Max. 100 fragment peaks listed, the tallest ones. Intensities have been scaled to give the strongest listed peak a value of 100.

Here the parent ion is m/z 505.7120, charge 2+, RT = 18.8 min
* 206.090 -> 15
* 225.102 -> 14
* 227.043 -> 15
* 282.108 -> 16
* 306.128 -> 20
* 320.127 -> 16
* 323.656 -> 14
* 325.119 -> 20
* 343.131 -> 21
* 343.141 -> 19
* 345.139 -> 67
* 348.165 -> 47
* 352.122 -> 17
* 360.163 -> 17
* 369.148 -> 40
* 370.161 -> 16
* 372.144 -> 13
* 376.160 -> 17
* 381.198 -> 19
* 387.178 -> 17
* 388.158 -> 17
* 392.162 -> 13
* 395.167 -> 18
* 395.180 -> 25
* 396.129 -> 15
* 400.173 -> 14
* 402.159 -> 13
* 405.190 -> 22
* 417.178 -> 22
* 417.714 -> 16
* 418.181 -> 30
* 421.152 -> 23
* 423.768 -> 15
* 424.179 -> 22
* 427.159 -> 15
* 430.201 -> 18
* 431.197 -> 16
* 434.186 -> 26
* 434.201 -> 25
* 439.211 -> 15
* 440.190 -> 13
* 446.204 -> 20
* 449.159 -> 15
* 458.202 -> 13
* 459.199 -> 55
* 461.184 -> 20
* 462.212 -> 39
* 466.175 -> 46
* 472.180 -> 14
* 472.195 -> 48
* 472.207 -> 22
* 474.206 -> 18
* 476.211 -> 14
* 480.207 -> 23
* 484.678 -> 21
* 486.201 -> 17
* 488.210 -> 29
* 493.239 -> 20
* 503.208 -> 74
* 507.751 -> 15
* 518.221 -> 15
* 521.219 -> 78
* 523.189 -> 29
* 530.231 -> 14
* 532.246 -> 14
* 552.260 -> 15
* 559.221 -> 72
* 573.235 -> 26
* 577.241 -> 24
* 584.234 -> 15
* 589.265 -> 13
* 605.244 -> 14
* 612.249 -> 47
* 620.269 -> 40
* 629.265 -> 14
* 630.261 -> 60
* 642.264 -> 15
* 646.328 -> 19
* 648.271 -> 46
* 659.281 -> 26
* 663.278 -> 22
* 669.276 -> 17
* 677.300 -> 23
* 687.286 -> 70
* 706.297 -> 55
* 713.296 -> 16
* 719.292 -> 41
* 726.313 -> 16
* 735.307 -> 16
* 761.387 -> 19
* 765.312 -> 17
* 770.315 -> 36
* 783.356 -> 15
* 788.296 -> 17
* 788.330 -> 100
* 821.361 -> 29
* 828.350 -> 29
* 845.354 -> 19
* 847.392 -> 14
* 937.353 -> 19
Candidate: GGGGGGFSAGTGE, probability 75%
Precursor neutral mass: 1009.409 Da
Labelled peaks: y3 at 306.128, b6 at 343.131, y4-H2O at 345.139, y5 at 434.186, b7-H2O at 472.195, y6-H2O at 503.208, y6 at 521.219, b8-H2O at 559.221, b8 at 577.241, b9-H2O at 630.261, b9 at 648.271, b10-H2O at 687.286, b11-H2O at 788.330, b12-H2O at 845.354

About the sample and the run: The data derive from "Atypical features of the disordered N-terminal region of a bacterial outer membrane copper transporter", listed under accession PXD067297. Source species: Caulobacter vibrioides NA1000. Experimental condition: strain: NA1000; medium: PYE. The proteins were cleaved with trypsin. Instrument used: timsTOF Pro.